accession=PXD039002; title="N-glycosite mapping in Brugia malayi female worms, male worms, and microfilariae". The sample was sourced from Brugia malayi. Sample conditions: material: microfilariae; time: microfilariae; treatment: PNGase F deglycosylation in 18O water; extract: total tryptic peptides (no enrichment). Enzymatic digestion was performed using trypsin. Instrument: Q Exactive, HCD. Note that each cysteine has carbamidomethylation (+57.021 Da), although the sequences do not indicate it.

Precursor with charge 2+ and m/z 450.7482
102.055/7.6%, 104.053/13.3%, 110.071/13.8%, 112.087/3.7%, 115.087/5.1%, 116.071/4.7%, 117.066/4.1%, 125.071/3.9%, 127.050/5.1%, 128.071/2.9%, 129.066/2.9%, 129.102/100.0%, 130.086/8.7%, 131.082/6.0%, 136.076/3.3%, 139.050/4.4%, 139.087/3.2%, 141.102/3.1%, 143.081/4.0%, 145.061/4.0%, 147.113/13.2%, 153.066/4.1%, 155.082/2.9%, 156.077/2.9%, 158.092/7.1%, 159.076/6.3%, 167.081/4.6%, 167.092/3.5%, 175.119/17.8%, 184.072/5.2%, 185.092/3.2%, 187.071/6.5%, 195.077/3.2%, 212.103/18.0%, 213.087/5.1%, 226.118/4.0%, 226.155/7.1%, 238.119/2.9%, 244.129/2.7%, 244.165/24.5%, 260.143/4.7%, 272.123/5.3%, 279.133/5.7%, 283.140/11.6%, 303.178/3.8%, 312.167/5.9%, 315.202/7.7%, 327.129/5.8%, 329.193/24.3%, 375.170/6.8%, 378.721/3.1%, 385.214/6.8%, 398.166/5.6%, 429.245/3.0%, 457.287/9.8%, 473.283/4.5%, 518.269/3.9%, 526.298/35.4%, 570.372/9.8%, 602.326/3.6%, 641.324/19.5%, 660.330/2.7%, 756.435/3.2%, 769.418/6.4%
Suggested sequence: GSGELKPGR
Match probability: 99%
Mods: none
Elemental formula: C37H65N13O13
Precursor error: -0.7 ppm
Explained intensity: 20%
Bond coverage: 5 of 8
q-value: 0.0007
Protein match: Bm5768 (Bm5768, A0A0K0JKA0)
Protein positions: 86-94
Protein's organism: Brugia malayi
Observed mass: 899.482 Da
Stretches of unproven order: G1-S2, G3-E4, P7-G8
Peak identities: {"102.06": "imm. E", "112.09": "imm. R-NH3", "117.07": "a2", "127.05": "b2-H2O", "145.06": "b2", "158.09": "y1-NH3", "175.12": "y1", "184.07": "b3-H2O", "312.17": "y3-NH3", "329.19": "y3", "378.72": "y7^2", "457.29": "y4", "570.37": "y5", "756.44": "y7"}
Likely co-fragmented peptide: MKDPNAPK (2+), giving y1 147.11, y2 244.17, b2 260.14, y3 315.20, b3 375.17, y4 429.25, y5 526.30, y6 641.32, y7 769.42